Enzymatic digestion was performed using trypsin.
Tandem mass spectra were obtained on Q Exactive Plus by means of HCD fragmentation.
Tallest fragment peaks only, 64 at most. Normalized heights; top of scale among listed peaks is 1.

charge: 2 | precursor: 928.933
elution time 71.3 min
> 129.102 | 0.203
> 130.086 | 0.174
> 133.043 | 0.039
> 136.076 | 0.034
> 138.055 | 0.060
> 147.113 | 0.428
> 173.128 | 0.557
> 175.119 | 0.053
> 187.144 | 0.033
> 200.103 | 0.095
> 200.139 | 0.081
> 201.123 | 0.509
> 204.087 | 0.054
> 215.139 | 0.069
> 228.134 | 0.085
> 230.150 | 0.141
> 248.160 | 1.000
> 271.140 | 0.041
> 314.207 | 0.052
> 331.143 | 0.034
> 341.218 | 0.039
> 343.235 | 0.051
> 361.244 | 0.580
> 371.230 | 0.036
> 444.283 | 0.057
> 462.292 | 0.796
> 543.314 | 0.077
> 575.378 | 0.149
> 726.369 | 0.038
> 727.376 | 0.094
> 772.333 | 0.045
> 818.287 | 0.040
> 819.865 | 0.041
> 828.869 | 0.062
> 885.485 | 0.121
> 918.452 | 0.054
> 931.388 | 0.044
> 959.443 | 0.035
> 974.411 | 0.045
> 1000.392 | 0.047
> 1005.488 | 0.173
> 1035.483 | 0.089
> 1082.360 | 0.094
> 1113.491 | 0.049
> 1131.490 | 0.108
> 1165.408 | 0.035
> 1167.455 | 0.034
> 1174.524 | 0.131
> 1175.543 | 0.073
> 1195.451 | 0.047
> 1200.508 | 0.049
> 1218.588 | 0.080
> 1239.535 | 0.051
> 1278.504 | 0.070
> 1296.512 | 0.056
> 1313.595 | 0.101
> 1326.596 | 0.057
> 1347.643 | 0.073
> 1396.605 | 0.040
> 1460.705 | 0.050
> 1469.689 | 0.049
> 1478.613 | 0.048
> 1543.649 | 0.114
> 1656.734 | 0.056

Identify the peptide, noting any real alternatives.
TVIGC(cam)SGFHGDC(triox)LTLTK (highly likely)

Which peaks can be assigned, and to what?
  147.113 y1
  248.160 y2
  361.244 y3
  462.292 y4
  575.378 y5
  726.369 y6
  1035.483 y9
  1326.596 y12
  1543.649 y14
  772.333 y14++
  1656.734 y15
  828.869 y15++
  201.123 b2
  314.207 b3
  371.230 b4
  959.443 b9
  1131.490 b11
  129.102 y1-H2O
  130.086 y1-NH3
  230.150 y2-H2O
  343.235 y3-H2O
  444.283 y4-H2O
  819.865 y15-H2O++
  1478.613 b14-H2O
  173.128 a2
  187.144 internal LT-CO
  215.139 internal LT
  331.143 internal IGC(cam)
  133.043 C(cam) immonium

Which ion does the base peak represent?
The peak at m/z 248.160 is the ion y2, which here means the last 2 residues (TK), charge 1+.

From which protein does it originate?
Proteasome subunit beta type-1 (PSMB1, P20618), residues 78 to 94.